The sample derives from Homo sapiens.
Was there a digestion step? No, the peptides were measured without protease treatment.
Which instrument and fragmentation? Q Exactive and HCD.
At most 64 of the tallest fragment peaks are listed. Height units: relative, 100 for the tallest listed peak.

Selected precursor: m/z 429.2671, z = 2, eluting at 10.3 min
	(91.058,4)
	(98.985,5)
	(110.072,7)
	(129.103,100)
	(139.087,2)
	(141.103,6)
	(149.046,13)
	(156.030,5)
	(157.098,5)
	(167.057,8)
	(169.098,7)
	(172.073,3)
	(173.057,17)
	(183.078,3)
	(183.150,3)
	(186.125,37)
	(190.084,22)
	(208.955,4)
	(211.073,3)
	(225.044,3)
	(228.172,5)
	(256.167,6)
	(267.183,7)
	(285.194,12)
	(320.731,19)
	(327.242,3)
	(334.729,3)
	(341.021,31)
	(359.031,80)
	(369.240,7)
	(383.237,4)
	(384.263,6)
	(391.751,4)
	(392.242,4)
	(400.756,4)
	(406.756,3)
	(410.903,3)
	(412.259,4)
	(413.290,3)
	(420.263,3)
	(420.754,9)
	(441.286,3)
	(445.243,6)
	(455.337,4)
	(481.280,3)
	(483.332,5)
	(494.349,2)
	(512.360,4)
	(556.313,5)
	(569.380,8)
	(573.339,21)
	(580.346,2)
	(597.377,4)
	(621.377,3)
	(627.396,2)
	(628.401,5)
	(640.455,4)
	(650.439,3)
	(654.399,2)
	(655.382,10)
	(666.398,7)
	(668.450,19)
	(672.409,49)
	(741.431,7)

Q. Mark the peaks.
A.
- 672.409: y7
- 186.125: b2
- 190.084: y2
- 573.339: y6
- 668.450: b7
- 173.057: y2-NH3
- 285.194: b3
- 655.382: y7-NH3
- 420.754: prec-NH3++
- 569.380: b6
- 169.098: b2-NH3
- 267.183: b3-H2O
- 256.167: int(VGV)
- 384.263: int(VKVG)
- 445.243: y5
- 556.313: y6-NH3
- 383.237: b8-NH3++
- 400.756: y8++
- 392.242: y8-NH3++
- 512.360: b5
- 455.337: int(KVKV)
- 640.455: a7
- 391.751: b8++
- 327.242: int(VKV)
- 413.290: b4
- 420.263: prec-H2O++
- 650.439: b7-H2O
- 334.729: b7++
- 172.073: y2-H2O
- 494.349: b5-H2O

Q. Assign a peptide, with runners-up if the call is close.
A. GKVKVGVNG - 99%